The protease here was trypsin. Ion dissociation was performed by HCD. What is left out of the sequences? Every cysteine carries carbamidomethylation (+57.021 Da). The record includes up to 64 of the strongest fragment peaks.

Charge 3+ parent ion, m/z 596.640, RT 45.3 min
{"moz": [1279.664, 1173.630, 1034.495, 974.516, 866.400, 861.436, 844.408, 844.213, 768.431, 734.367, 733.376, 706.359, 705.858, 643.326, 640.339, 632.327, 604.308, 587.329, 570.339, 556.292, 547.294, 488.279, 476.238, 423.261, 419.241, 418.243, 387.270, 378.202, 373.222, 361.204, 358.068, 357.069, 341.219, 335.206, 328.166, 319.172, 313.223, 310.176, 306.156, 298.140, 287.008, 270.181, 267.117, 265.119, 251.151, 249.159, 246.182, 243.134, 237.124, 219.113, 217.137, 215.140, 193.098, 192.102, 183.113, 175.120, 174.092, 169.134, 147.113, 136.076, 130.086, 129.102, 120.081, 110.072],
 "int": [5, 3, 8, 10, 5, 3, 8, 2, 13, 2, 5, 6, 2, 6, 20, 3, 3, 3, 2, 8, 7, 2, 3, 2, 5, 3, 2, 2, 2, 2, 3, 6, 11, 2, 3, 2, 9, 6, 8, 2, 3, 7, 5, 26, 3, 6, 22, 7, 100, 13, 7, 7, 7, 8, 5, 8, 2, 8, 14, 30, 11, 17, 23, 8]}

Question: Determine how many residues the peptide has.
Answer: It has 16 residues.

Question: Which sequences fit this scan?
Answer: TYIMPAHLQTGVDDVK (0.99)

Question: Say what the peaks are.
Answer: a2 237.12 | Imm-Y 136.08 | b2 265.12 | y2 246.18 | y12++ 640.34 | y1-H2O 129.10 | y1 147.11 | y1-NH3 130.09 | y9 974.52 | y8-NH3 844.41 | y10++ 556.29 | internal-PAH 306.16 | Imm-H 110.07 | y7 733.38 | y12 1279.66 | internal-PAHL 419.24 | internal-HL 251.15 | y6 632.33 | y8 861.44 | y4 476.24 | y3 361.20 | b3 378.20 | y13++ 705.86

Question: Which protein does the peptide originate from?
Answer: Phenylethanolamine N-methyltransferase (PNMT, P11086), residues 255 to 270.

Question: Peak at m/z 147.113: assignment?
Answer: m/z 147.113 is y1: the last residue (K), charge 1+.

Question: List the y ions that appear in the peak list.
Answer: y1, y2, y3, y4, y6, y7, y8, y9, y10, y12 and y13.

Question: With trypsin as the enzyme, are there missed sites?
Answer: Count: 0.